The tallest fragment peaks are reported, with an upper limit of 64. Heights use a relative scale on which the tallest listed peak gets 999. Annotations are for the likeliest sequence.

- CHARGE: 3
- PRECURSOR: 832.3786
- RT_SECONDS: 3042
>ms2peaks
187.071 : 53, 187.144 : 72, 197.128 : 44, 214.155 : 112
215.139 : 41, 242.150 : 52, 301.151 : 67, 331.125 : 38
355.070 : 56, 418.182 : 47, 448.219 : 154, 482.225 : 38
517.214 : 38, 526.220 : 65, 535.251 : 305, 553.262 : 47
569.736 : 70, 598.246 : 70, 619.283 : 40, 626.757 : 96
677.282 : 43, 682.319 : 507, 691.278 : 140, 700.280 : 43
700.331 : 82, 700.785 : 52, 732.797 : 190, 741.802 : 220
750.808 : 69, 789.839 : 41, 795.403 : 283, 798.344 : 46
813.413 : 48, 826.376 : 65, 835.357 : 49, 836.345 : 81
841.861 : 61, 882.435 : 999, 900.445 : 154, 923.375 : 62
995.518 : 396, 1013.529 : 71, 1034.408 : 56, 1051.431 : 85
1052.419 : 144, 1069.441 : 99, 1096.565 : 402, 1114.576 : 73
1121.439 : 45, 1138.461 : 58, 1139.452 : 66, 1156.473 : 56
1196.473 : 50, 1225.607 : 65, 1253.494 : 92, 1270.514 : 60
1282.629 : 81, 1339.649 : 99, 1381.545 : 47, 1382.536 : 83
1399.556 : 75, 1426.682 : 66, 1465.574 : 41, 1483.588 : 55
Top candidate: no peptide assigned
Neutral mass: 2494.114 Da

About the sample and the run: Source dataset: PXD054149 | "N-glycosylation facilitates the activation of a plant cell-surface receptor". This sample is of Arabidopsis thaliana origin. The sample was digested using trypsin. Measured on Orbitrap Fusion Lumos (HCD).